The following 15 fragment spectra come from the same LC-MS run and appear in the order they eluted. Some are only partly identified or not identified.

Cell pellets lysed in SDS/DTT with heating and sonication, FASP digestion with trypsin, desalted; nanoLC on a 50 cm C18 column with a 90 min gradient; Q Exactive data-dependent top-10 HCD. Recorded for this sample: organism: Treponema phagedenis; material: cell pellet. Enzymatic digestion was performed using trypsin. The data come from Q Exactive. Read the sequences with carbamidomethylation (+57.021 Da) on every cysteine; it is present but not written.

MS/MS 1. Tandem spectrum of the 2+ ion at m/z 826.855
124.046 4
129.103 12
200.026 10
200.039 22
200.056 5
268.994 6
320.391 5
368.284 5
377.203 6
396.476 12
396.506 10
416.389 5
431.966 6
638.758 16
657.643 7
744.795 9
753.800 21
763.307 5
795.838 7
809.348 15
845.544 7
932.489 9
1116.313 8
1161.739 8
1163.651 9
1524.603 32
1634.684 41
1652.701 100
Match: KETCYCYSEKER (60%)
Assigned peaks: 638.758 -> y9-H2O 2+; 753.800 -> y11-H2O 2+; 1524.603 -> y11; 1652.701 -> prec

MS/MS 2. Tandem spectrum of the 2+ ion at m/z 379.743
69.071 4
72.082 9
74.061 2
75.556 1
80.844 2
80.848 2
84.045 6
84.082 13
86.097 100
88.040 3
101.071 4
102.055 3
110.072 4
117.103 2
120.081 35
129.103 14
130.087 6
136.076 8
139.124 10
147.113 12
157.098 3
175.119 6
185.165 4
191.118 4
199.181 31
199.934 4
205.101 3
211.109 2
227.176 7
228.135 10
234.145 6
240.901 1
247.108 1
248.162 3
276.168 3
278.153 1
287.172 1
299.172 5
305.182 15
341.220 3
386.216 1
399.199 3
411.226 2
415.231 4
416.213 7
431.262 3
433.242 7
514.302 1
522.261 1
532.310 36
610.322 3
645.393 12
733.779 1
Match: IIVQASK (98%)
Elemental formula: C34H63N9O10
Calculated mass: 757.4698 Da
Cleavages seen: 6 of 6
Protein match: GTPase Der (der, A0A0B7GW83)
Assigned peaks: 72.082 -> imm(V); 84.045 -> imm(Q-NH3); 84.082 -> imm(K-NH3); 86.097 -> imm(L/I); 101.071 -> imm(Q); 129.103 -> y1-H2O; 130.087 -> y1-NH3; 147.113 -> y1; 199.181 -> a2; 227.176 -> b2; 228.135 -> int(VQ); 234.145 -> y2; 287.172 -> y3-H2O; 299.172 -> int(VQA); 305.182 -> y3; 341.220 -> int(IVQ); 415.231 -> y4-H2O; 416.213 -> y4-NH3; 433.242 -> y4; 514.302 -> y5-H2O; 532.310 -> y5; 645.393 -> y6

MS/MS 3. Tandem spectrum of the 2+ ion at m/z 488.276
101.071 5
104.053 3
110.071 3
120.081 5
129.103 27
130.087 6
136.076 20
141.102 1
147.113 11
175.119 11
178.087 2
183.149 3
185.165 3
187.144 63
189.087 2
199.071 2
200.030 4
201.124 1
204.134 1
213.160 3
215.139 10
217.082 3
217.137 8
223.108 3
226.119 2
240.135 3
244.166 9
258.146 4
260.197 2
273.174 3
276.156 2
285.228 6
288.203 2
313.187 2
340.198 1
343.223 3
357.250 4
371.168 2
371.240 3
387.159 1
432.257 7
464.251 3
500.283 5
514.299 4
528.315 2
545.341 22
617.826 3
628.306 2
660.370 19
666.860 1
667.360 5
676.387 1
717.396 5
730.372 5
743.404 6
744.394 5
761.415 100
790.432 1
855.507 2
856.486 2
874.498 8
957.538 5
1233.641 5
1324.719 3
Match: TLTDLKER (95%)
Elemental formula: C41H74N12O15
Calculated mass: 974.5397 Da
Cleavages seen: 6 of 7
Protein match: Formate--tetrahydrofolate ligase (fhs, A0A0B7GWW1)
Assigned peaks: 175.119 -> y1; 187.144 -> a2; 189.087 -> int(TD-CO); 199.071 -> int(TD-H2O); 215.139 -> b2; 217.082 -> int(TD); 240.135 -> int(KE-H2O); 258.146 -> int(KE); 273.174 -> y4 2+; 432.257 -> y3; 528.315 -> y4-NH3; 545.341 -> y4; 660.370 -> y5; 743.404 -> y6-H2O; 744.394 -> y6-NH3; 761.415 -> y6; 856.486 -> y7-H2O; 874.498 -> y7

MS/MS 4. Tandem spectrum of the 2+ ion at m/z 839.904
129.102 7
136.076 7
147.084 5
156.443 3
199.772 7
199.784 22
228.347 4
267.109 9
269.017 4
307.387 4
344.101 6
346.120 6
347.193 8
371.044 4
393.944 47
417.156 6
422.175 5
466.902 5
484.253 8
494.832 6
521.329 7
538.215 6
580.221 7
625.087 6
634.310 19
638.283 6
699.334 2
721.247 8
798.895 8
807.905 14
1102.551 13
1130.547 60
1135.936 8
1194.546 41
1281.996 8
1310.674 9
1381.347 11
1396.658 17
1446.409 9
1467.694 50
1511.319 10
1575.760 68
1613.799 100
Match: not identified

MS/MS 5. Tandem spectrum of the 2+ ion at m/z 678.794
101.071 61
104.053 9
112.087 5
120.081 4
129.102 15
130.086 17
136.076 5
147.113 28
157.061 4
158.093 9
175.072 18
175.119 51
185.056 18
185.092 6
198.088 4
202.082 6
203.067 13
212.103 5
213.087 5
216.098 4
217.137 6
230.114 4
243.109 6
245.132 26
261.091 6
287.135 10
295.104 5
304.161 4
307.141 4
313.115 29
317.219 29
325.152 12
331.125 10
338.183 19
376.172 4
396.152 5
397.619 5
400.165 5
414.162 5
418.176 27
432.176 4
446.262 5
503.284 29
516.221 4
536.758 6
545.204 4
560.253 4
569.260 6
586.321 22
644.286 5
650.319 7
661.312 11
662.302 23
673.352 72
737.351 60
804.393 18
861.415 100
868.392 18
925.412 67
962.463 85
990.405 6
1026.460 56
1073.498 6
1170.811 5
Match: unassigned

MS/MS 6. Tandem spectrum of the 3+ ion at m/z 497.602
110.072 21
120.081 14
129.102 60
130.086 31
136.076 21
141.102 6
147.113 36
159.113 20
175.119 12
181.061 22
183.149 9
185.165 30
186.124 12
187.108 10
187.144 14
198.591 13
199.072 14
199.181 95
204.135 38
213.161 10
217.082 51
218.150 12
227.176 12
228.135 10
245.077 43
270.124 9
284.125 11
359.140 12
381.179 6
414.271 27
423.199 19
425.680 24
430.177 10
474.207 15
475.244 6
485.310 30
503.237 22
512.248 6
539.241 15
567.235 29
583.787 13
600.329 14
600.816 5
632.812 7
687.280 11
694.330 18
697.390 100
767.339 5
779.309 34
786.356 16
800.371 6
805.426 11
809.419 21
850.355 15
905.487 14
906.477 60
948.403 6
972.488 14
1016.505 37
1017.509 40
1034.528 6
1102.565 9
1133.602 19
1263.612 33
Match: KYVSGESFYLLGK (65%)
Assigned peaks: 120.081 -> imm(F); 129.102 -> y1-H2O; 130.086 -> y1-NH3; 136.076 -> imm(Y); 147.113 -> y1; 159.113 -> y3 2+; 186.124 -> y2-H2O; 187.108 -> y2-NH3; 204.135 -> y2; 600.329 -> y11 2+

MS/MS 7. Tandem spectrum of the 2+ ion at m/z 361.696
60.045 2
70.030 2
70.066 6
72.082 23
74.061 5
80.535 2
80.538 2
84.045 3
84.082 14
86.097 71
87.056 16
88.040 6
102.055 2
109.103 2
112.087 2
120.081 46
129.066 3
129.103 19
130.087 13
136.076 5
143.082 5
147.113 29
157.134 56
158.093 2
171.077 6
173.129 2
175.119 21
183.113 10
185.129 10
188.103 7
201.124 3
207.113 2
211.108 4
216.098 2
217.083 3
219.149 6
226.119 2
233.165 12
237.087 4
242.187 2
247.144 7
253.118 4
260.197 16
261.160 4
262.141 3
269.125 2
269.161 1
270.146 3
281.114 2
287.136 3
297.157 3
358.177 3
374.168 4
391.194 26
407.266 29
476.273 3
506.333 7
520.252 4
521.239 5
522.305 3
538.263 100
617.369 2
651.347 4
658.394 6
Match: unassigned

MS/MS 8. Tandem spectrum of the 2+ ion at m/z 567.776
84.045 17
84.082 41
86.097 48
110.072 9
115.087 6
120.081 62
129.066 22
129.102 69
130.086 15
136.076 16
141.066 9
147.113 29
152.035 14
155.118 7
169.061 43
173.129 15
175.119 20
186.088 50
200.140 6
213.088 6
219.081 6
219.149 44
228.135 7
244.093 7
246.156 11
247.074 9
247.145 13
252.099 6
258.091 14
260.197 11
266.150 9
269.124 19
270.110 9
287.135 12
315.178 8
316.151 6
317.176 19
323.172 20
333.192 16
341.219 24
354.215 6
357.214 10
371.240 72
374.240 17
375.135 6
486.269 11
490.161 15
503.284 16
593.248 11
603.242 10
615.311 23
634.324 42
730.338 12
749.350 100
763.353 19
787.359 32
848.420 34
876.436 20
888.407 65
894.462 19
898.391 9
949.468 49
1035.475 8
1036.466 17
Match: GQTVDMENLK (99%)
Elemental formula: C46H79N13O18S
Calculated mass: 1133.5387 Da
Cleavages seen: 8 of 9
Protein match: UvrABC system protein B (uvrB, A0A0B7GWA5)
Assigned peaks: 84.045 -> imm(E-H2O); 84.082 -> imm(K-NH3); 86.097 -> imm(L/I); 129.102 -> y1-H2O; 130.086 -> y1-NH3; 147.113 -> y1; 169.061 -> b2-NH3; 186.088 -> b2; 260.197 -> y2; 269.124 -> b3-H2O; 270.110 -> b3-NH3; 287.135 -> b3; 316.151 -> int(TVD); 357.214 -> y3-NH3; 374.240 -> y3; 375.135 -> int(MEN); 490.161 -> int(DMEN); 503.284 -> y4; 634.324 -> y5; 749.350 -> y6; 848.420 -> y7; 949.468 -> y8
Probable co-eluting peptide: VFTGDEDPVR (2+), giving 175.119 -> y1; 247.145 -> b2; 371.240 -> y3; 486.269 -> y4; 615.311 -> y5; 730.338 -> y6; 787.359 -> y7; 888.407 -> y8; 1035.475 -> y9

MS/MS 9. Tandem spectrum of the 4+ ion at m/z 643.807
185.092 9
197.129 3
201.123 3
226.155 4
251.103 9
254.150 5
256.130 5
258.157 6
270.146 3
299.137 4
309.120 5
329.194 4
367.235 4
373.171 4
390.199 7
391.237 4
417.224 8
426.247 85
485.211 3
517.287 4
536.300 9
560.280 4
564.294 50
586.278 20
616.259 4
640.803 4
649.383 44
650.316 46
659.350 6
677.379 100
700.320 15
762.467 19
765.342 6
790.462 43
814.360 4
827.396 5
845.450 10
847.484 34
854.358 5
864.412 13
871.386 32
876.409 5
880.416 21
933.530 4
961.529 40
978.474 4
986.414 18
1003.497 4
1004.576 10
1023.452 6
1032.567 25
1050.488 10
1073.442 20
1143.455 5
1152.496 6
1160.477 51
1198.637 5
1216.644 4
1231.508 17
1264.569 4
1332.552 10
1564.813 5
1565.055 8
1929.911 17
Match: no reliable match

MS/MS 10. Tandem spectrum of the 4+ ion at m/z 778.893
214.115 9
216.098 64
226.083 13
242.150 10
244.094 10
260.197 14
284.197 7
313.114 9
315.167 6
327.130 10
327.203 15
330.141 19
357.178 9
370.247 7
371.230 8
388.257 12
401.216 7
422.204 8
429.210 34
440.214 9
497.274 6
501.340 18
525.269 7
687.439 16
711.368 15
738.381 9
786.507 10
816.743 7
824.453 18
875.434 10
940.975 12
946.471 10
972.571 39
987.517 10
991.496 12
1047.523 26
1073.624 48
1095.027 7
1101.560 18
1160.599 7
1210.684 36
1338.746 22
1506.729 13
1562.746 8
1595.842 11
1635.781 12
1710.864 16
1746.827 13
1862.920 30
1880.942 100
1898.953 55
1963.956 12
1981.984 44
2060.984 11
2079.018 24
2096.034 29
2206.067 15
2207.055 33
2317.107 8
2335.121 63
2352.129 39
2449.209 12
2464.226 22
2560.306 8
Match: no peptide assigned
Several fragments fit a peptide of similar m/z: ENLTLQESQMITAHTQYAQK (3+), giving 244.094 -> b2; 357.178 -> b3; 738.381 -> y6; 875.434 -> y7; 946.471 -> y8; 1047.523 -> y9; 1160.599 -> y10; 1506.729 -> y13; 1635.781 -> y14

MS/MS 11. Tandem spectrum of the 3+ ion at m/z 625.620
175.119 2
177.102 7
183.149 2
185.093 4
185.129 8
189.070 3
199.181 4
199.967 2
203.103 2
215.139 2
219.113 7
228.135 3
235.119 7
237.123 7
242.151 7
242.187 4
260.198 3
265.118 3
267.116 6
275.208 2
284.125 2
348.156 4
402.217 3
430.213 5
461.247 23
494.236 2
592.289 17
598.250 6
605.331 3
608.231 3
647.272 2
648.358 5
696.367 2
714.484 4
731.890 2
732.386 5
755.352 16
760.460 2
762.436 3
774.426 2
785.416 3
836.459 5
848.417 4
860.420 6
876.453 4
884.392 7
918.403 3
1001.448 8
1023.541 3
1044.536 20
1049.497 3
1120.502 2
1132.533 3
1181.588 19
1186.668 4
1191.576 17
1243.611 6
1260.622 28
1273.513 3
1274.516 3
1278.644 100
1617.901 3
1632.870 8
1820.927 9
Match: no peptide assigned
Several fragments fit a peptide of similar m/z: IATTYMGMGLAIPHGTTHGTETIK (4+), giving 185.129 -> b2; 260.198 -> y2; 648.358 -> y6; 785.416 -> y7; 1044.536 -> y10; 1181.588 -> y11; 1278.644 -> y12; 1632.870 -> y16; 1820.927 -> y18

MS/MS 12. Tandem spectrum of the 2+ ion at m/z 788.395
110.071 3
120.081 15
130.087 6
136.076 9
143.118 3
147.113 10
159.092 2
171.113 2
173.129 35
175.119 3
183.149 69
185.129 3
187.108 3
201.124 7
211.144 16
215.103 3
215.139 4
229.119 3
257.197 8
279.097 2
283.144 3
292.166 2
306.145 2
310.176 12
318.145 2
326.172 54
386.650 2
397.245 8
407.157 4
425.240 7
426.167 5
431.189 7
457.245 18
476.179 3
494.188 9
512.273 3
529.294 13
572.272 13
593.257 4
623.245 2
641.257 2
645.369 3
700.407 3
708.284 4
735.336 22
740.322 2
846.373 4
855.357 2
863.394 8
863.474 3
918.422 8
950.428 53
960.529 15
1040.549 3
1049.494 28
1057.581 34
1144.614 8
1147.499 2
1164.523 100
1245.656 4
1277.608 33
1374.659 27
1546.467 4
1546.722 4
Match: no confident match
Several fragments fit a peptide of similar m/z: SIPIDVSQYDFYK (2+), giving 147.113 -> y1; 201.124 -> b2; 310.176 -> y2; 457.245 -> y3; 572.272 -> y4; 735.336 -> y5; 863.394 -> y6; 950.428 -> y7; 1049.494 -> y8; 1164.523 -> y9; 1277.608 -> y10; 1374.659 -> y11

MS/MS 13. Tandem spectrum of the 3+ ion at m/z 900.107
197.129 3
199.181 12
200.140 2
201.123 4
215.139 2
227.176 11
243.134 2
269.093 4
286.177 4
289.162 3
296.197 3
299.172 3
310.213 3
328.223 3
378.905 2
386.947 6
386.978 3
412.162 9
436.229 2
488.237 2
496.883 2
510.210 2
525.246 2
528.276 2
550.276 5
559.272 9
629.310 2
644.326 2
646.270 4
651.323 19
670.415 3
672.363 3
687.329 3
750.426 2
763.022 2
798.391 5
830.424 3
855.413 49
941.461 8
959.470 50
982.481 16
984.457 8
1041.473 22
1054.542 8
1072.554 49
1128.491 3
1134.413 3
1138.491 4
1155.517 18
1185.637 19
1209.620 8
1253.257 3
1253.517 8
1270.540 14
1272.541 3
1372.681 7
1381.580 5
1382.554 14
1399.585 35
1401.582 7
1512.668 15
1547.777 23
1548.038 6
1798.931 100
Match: none found

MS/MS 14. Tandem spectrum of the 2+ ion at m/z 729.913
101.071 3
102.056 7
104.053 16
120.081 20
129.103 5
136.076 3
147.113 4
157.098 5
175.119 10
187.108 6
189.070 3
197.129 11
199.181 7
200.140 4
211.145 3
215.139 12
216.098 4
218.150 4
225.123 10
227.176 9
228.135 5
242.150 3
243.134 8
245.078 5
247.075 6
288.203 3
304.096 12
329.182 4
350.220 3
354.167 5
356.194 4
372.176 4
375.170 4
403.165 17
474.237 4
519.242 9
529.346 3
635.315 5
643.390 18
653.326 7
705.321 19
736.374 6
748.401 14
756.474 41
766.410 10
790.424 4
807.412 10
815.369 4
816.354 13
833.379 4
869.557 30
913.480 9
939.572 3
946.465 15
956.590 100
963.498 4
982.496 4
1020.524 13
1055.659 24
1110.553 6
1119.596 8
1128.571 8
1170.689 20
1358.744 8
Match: VGMDVSIINQLIR at M+1 (90%)
Elemental formula: C63H112N18O19S
Calculated mass: 1456.8072 Da
Cleavages seen: 11 of 12
Assigned peaks: 101.071 -> imm(Q); 104.053 -> imm(M); 129.103 -> a2; 157.098 -> b2; 175.119 -> y1; 187.108 -> int(VS); 189.070 -> int(GM); 199.181 -> int(II-CO); 200.140 -> int(IN-CO); 227.176 -> int(II); 228.135 -> int(IN); 242.150 -> int(QL); 247.075 -> int(MD); 288.203 -> y2; 304.096 -> int(GMD); 356.194 -> int(INQ); 375.170 -> a4; 403.165 -> b4; 529.346 -> y4; 643.390 -> y5; 756.474 -> y6; 869.557 -> y7; 939.572 -> y8-NH3; 956.590 -> y8; 1055.659 -> y9; 1170.689 -> y10; 1358.744 -> y12
Probable co-eluting peptide: LVHTDSIFSQIIQWGDEAK (3+), giving 147.113 -> y1; 218.150 -> y2; 350.220 -> b3; 519.242 -> y5; 653.326 -> b6; 705.321 -> y6; 766.410 -> b7; 833.379 -> y7; 913.480 -> b8; 946.465 -> y8; 1128.571 -> b10

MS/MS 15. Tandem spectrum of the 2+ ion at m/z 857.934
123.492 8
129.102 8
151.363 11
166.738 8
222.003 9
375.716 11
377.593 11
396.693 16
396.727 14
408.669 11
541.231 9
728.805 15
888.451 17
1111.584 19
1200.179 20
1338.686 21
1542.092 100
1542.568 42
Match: no reliable match